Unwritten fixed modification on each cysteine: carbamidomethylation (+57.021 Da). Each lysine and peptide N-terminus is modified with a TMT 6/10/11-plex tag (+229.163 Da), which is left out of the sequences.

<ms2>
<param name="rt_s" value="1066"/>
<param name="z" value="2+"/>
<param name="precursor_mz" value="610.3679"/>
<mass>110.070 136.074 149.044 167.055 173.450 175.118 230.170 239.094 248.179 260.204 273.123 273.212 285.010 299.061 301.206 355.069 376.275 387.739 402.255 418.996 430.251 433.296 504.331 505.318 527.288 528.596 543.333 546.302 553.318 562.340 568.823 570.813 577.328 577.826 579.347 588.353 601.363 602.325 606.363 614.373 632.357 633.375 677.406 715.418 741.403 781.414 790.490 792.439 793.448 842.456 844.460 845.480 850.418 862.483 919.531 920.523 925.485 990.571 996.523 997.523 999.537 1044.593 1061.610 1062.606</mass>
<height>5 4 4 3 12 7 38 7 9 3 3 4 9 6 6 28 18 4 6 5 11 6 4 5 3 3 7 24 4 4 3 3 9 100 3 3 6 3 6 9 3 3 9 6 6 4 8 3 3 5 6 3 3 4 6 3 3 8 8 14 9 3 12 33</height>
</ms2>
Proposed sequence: AELATEK (0.99)
PTMs: only the fixed ones; Monoisotopic mass: 1218.7225 Da; Mass error: -1.1 ppm; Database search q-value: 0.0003; Order taken from the database: none
Peak labels: 230.170 (tag ion), 273.212 (a1), 301.206 (b1), 376.275 (y1), 402.255 (a2), 430.251 (b2), 505.318 (y2), 543.333 (b3), 588.353 (y3-18), 601.363 (p-18(2+)), 606.363 (y3), 614.373 (b4), 677.406 (y4), 715.418 (b5), 790.490 (y5), 844.460 (b6), 919.531 (y6)

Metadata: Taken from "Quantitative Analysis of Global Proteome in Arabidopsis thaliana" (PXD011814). Species: Arabidopsis thaliana. Sample details: material: seedling. The digesting enzyme was trypsin. Fragmentation was carried out by HCD, with Q Exactive as the instrument.